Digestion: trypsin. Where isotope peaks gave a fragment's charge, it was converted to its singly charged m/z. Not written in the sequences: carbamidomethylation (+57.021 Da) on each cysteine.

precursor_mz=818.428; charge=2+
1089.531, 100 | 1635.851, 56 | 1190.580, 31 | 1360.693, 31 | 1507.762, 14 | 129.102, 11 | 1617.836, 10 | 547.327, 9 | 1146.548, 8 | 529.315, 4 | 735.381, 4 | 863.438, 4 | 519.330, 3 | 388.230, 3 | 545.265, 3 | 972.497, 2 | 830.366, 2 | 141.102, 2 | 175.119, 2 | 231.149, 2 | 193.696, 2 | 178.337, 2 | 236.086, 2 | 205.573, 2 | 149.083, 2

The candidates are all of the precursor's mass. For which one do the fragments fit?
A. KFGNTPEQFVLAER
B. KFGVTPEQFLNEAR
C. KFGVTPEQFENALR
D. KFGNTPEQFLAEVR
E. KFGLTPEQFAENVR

Chosen: E (KFGLTPEQFAENVR). The matched b and y ions number 3 for A, 3 for B, 3 for C, 3 for D and 10 for E.

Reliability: 99%
Labelled peaks: 175.119 is y1, 388.230 is y3, 519.330 is a5, 529.315 is b5-H2O, 545.265 is y9++, 547.327 is b5, 735.381 is y6, 863.438 is y7, 1089.531 is y9, 1190.580 is y10, 1360.693 is y12, 1507.762 is y13, 1635.851 is precursor